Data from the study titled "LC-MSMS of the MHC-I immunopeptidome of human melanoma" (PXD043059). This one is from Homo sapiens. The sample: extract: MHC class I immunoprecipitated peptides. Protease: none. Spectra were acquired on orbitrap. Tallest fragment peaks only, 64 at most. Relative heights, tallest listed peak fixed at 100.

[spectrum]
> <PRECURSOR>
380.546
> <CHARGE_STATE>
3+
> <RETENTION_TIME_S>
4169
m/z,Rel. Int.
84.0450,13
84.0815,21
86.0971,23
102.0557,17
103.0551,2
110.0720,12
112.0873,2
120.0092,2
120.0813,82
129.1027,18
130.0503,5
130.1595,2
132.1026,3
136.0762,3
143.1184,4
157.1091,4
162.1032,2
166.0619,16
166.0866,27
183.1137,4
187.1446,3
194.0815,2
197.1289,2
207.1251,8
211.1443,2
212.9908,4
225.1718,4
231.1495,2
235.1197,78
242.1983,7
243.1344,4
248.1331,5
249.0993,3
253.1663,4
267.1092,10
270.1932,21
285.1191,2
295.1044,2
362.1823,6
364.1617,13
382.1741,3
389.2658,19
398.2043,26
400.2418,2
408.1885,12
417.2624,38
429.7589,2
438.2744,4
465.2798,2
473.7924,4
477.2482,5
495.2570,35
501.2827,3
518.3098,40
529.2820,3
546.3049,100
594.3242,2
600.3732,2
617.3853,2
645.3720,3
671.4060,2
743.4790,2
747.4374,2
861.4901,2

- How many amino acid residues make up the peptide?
  A total of 9 residues.

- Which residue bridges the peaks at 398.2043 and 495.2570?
  The residue matching the gap of 97.0527 is proline (P), residue mass 97.0528.

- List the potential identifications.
  1) RLFEVPHEL (secure)

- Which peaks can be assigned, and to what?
  b4 at 546.3049, immonium F at 120.0813, internal PH at 235.1197, a4 at 518.3098, b3 at 417.2624, y4 at 495.2570, y3 at 398.2043, immonium L/I at 86.0971, b2 at 270.1932, a3 at 389.2658, immonium E at 102.0557, internal PHE at 364.1617, immonium E-H2O at 84.0450, immonium H at 110.0720, internal HE at 267.1092, internal PH-CO at 207.1251, a2 at 242.1983, y4-H2O at 477.2482, y4 2+ at 248.1331, b2-NH3 at 253.1663, y2-H2O at 243.1344, internal HE-H2O at 249.0993, y1 at 132.1026, b4-NH3 at 529.2820, b5 at 645.3720, immonium R-NH3 at 112.0873, internal VP at 197.1289, y5 at 594.3242

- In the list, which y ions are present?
  y1, y3, y4 and y5.